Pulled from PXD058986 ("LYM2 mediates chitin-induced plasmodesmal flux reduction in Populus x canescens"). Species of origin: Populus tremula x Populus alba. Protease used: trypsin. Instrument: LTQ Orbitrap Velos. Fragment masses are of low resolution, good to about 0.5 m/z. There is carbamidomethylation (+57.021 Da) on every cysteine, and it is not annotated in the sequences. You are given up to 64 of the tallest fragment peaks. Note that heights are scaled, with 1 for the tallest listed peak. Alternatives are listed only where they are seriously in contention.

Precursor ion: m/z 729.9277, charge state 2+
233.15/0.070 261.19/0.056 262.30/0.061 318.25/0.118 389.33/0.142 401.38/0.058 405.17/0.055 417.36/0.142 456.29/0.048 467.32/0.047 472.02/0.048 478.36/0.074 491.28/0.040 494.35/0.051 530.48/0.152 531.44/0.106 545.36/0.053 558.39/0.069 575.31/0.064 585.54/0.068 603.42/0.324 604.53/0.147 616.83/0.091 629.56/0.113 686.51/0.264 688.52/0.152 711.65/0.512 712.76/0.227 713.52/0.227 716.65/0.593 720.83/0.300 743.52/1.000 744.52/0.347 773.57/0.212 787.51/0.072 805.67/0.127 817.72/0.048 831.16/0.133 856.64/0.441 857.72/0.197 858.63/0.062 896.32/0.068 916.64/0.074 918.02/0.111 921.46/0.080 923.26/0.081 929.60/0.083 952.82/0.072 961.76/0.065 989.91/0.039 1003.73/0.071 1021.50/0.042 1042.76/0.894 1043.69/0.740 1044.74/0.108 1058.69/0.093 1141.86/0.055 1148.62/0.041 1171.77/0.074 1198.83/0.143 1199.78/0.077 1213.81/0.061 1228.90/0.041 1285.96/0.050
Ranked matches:
1) IFGVWLGGVELLR (confidence 99%)
Elemental formula: C71H111N17O16 | Error: +0.9 ppm | Bonds covered: 10 of 12 | Stretches of unproven order: I1-F2, L12-R13
Fragment matches: 401.38 is y3+, 530.48 is y4+, 629.56 is y5+, 686.51 is y6+, 743.52 is y7+, 856.64 is y8+, 1042.76 is y9+, 1141.86 is y10+, 1198.83 is y11+, 261.19 is b2+, 318.25 is b3+, 417.36 is b4+, 603.42 is b5+, 716.65 is b6+, 773.57 is b7+, 929.60 is b9+, 1058.69 is b10+, 1171.77 is b11+, 585.54 is b5-H2O+, 389.33 is a4+, 688.52 is a6+, 720.83 is prec-H2O++, 604.53 is b5+ M+1, 744.52 is y7+ M+1, 857.72 is y8+ M+1, 1043.69 is y9+ M+1, 1199.78 is y11+ M+1